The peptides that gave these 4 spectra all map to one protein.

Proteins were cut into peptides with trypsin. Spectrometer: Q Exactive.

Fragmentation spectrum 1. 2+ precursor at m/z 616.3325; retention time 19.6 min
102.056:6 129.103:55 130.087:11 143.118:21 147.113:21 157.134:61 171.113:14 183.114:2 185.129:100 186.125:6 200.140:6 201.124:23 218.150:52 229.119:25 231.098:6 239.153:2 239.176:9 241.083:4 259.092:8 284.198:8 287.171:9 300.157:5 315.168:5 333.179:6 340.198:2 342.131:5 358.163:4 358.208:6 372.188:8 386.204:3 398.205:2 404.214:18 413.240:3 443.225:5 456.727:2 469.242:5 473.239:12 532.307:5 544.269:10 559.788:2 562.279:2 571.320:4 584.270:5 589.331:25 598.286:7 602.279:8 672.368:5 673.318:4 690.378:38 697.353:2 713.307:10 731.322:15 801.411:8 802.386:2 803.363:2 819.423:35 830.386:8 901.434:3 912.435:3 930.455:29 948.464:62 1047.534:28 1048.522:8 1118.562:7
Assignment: LAVEETGKADAK
How sure: confident
Also possible: none
Peak identities:
102.056 6 immonium E
129.103 55 y1-H2O+
130.087 11 y1-NH3+
143.118 21 AV-CO internal
147.113 21 y1+
157.134 61 a2+
171.113 14 AV internal
183.114 2 ?
185.129 100 b2+
186.125 6 GK internal
200.140 6 y2-H2O+
201.124 23 y2-NH3+
218.150 52 y2+
229.119 25 VE internal
231.098 6 ET internal
239.153 2 ?
239.176 9 ?
241.083 4 EE-H2O internal
259.092 8 EE internal
284.198 8 b3+
287.171 9 TGK internal
300.157 5 AVE internal
315.168 5 y3-H2O+
333.179 6 y3+
340.198 2 ?
342.131 5 ?
358.163 4 VEE internal
358.208 6 TGKA internal
372.188 8 GKAD internal
386.204 3 y4-H2O+
398.205 2 ?
404.214 18 y4+
413.240 3 b4+
443.225 5 ?
456.727 2 ?
469.242 5 ?
473.239 12 ?
532.307 5 y5+
544.269 10 ?
559.788 2 y11++
562.279 2 ?
571.320 4 y6-H2O+
584.270 5 ?
589.331 25 y6+
598.286 7 ?
602.279 8 ?
672.368 5 y7-H2O+
673.318 4 ?
690.378 38 y7+
697.353 2 ?
713.307 10 ?
731.322 15 ?
801.411 8 y8-H2O+
802.386 2 ?
803.363 2 ?
819.423 35 y8+
830.386 8 ?
901.434 3 ?
912.435 3 ?
930.455 29 y9-H2O+
948.464 62 y9+
1047.534 28 y10+
1048.522 8 ?
1118.562 7 y11+

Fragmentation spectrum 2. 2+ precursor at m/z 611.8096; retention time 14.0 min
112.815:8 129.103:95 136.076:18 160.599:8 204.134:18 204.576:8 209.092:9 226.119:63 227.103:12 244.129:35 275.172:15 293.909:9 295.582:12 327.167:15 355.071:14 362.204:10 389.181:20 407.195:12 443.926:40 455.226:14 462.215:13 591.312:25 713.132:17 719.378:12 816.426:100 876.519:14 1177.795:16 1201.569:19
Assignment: KDYPQTQSAGK
How sure: confident
Also possible: none
Peak identities:
112.815 8 ?
129.103 95 y1-H2O+
136.076 18 immonium Y
160.599 8 ?
204.134 18 y2+
204.576 8 ?
209.092 9 ?
226.119 63 b2-H2O+
227.103 12 b2-NH3+
244.129 35 b2+
275.172 15 y3+
293.909 9 ?
295.582 12 ?
327.167 15 PQT internal
355.071 14 ?
362.204 10 y4+
389.181 20 b3-H2O+
407.195 12 b3+
443.926 40 ?
455.226 14 PQTQ internal
462.215 13 ?
591.312 25 y6+
713.132 17 ?
719.378 12 y7+
816.426 100 y8+
876.519 14 ?
1177.795 16 ?
1201.569 19 ?

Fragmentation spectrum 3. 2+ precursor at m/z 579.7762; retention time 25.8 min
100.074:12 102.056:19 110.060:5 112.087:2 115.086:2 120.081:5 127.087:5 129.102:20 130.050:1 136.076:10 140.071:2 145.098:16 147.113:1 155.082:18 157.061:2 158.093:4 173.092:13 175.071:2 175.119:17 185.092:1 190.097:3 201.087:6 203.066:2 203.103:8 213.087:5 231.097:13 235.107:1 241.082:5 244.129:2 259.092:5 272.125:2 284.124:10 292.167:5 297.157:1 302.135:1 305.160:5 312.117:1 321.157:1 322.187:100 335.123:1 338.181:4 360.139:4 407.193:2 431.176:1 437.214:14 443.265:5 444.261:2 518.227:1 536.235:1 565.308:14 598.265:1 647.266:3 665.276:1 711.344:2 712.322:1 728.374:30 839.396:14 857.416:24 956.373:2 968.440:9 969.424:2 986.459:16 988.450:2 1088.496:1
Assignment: ATEEYKDFR
How sure: confident
Also possible: none
Peak identities:
100.074 12 ?
102.056 19 immonium E
110.060 5 ?
112.087 2 immonium R-NH3
115.086 2 ?
120.081 5 immonium F
127.087 5 ?
129.102 20 ?
130.050 1 ?
136.076 10 immonium Y
140.071 2 ?
145.098 16 a2+
147.113 1 ?
155.082 18 b2-H2O+
157.061 2 ?
158.093 4 y1-NH3+
173.092 13 b2+
175.071 2 ?
175.119 17 y1+
185.092 1 ?
190.097 3 ?
201.087 6 ?
203.066 2 ?
203.103 8 TE-CO internal
213.087 5 TE-H2O internal
231.097 13 TE internal
235.107 1 ?
241.082 5 EE-H2O internal
244.129 2 KD internal
259.092 5 EE internal
272.125 2 ?
284.124 10 b3-H2O+
292.167 5 YK internal
297.157 1 ?
302.135 1 b3+
305.160 5 y2-NH3+
312.117 1 ?
321.157 1 ?
322.187 100 y2+
335.123 1 ?
338.181 4 ?
360.139 4 TEE internal
407.193 2 YKD internal
431.176 1 b4+
437.214 14 y3+
443.265 5 ?
444.261 2 ?
518.227 1 ?
536.235 1 EYKD internal
565.308 14 y4+
598.265 1 ?
647.266 3 ?
665.276 1 ?
711.344 2 y5-NH3+
712.322 1 ?
728.374 30 y5+
839.396 14 ?
857.416 24 y6+
956.373 2 ?
968.440 9 y7-H2O+
969.424 2 y7-NH3+
986.459 16 y7+
988.450 2 ?
1088.496 1 ?

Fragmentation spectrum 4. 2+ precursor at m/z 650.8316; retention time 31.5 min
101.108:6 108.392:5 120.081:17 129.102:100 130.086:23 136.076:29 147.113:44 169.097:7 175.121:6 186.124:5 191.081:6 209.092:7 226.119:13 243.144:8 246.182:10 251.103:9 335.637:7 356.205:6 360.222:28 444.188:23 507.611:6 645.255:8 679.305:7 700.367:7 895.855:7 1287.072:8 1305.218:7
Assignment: KNFSSDYVNVK
How sure: confident
Also possible: none
Peak identities:
101.108 6 a1+
108.392 5 ?
120.081 17 immonium F
129.102 100 y1-H2O+
130.086 23 y1-NH3+
136.076 29 immonium Y
147.113 44 y1+
169.097 7 ?
175.121 6 ?
186.124 5 ?
191.081 6 ?
209.092 7 ?
226.119 13 b2-NH3+
243.144 8 b2+
246.182 10 y2+
251.103 9 ?
335.637 7 ?
356.205 6 ?
360.222 28 y3+
444.188 23 ?
507.611 6 ?
645.255 8 ?
679.305 7 b6+
700.367 7 ?
895.855 7 ?
1287.072 8 ?
1305.218 7 ?

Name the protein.
phosphoserine phosphatase (FUT82_00625, A0A0B7GUH7, Treponema phagedenis).

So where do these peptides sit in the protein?
KNFSSDYVNVK (112-122), ATEEYKDFR (160-168), KDYPQTQSAGK (314-324), LAVEETGKADAK (384-395).

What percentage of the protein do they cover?
Coverage by residue: 43 of 428 (10%).